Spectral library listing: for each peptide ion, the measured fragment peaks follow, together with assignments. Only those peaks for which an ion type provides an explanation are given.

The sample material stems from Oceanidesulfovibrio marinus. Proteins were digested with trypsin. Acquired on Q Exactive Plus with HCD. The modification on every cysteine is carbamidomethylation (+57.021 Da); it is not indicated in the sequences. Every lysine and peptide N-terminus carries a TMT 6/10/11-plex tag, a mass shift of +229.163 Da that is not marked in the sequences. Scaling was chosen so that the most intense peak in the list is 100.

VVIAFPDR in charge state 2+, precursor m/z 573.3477
175.119  100 [y1]; 230.170  68 [intact tag]; 329.238  34 [b1]; 612.427  33 [b4]; 120.081  29 [F immonium]
370.171  28 [y3-NH3]; 428.306  25 [b2]; 759.495  22 [b5]; 817.455  20 [y7]; 541.390  19 [b3]
301.243  19 [a1]; 971.575  12 [b7]; 718.389  11 [y6]; 605.302  8 [y5]; 158.092  7 [y1-NH3]
213.087  7 [internal PD]; 387.198  6 [y3]; 112.087  5 [R-NH3 immonium]; 273.119  4 [y2-NH3]; 534.268  4 [y4]
731.501  4 [a5]; 517.241  3 [y4-NH3]; 564.342  3 [precursor-H2O²⁺]
Confidence: near certain, 99%

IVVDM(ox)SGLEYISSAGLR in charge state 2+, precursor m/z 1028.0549
996.054  100 [precursor-CH4SO²⁺]; 343.254  24 [b1]; 656.417  18 [b4]; 442.322  16 [b2]; 230.170  15 [intact tag]
315.258  11 [a1]; 541.391  8 [b3]; 175.119  7 [y1]; 1335.688  6 [y13-CH4SO]; 1648.850  3 [y16-CH4SO]
1549.793  3 [y15-CH4SO]; 628.422  3 [a4]; 866.474  3 [y8]; 1399.689  3 [y13]; 1450.717  3 [y14-CH4SO]
590.326  3 [y6]; 513.395  3 [a3]; 1019.044  3 [precursor-H2O²⁺]; 1165.626  2 [y11]; 414.328  2 [a2]
1252.650  2 [y12]; 1189.638  2 [b9]; 1712.863  2 [y16]; 136.076  2 [Y immonium]; 1613.782  2 [y15]
1514.713  2 [y14]; 739.454  2 [b5-CH4SO]; 416.261  2 [y4]; 1125.628  2 [b9-CH4SO]; 503.292  1 [y5]
345.224  1 [y3]
Confidence: near certain, 99%

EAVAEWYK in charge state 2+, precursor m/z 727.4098
230.170  100 [intact tag]; 529.318  78 [b3]; 430.250  72 [b2]; 359.212  65 [b1]; 376.275  63 [y1]
729.398  62 [b5]; 725.419  58 [y3]; 925.497  46 [y5]; 539.339  43 [y2]; 600.356  38 [b4]
915.478  26 [b6]; 1095.604  26 [y7]; 854.462  23 [y4]; 331.217  21 [a1]; 718.403  21 [precursor-H2O²⁺]
1024.564  21 [y6]; 1078.541  15 [b7]; 501.324  14 [a3]; 402.254  10 [a2]; 701.404  8 [a5]
887.483  6 [a6]; 159.092  5 [W immonium]; 136.076  5 [Y immonium]; 1050.551  4 [a7]
Confidence: near certain, 99%

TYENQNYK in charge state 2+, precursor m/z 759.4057
750.893  100 [precursor-NH3²⁺]; 230.170  98 [intact tag]; 331.218  47 [b1]; 750.399  43 [precursor-H2O²⁺]; 376.276  42 [y1]
623.324  33 [b3]; 895.484  29 [y5]; 653.382  26 [y3]; 1187.593  23 [y7]; 539.339  22 [y2]
494.281  19 [b2]; 979.468  17 [b6]; 303.223  16 [a1]; 1024.528  15 [y6]; 1142.532  15 [b7]
865.427  14 [b5]; 781.441  14 [y4]; 595.330  7 [a3]; 466.286  6 [a2]; 1114.530  6 [a7]
837.433  4 [a5]; 136.076  4 [Y immonium]; 878.459  4 [y5-NH3]
Confidence: near certain, 99%